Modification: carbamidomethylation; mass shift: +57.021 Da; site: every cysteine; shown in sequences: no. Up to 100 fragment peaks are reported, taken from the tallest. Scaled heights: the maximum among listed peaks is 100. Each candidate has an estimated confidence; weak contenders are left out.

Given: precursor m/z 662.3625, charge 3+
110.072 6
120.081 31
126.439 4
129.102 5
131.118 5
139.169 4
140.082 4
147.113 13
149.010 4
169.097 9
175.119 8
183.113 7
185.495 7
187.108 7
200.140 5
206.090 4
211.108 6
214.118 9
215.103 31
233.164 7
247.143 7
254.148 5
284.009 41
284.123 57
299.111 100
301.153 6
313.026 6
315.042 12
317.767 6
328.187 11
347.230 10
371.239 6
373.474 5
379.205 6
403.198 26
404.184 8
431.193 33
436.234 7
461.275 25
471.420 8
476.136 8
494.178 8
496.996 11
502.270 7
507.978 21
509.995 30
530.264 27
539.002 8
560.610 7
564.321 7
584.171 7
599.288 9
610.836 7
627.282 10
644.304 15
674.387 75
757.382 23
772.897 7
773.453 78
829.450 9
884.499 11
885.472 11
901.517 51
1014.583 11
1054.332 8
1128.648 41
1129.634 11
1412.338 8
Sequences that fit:
* VDIPADFVNLQVNVNSIK [0.99]
Modified residues: none
Error: +1.4 ppm
Backbone bonds with an ion: 10 of 17
From protein: 2-hydroxyacyl-CoA lyase 1 (HACL1, Q9UJ83)
Precursor neutral mass: 1984.066 Da
Stretches of unproven order: V1-D2, P4-V8, N13-V14, S16-I17
Ion assignments: immonium F at 120.081; y1-H2O at 129.102; y1 at 147.113; a2 at 187.108; b2 at 215.103; int. PAD at 284.123; int. VNS at 301.153; b3 at 328.187; y3 at 347.230; int. PADF at 431.193; y4 at 461.275; int. PADFV at 530.264; int. PADFVN at 644.304; y6 at 674.387; y7 at 773.453; y15²⁺ at 829.450; y8-NH3 at 884.499; y8 at 901.517; y9 at 1014.583; y10 at 1128.648

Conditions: The sample comes from Homo sapiens. Which fragmentation method? HCD.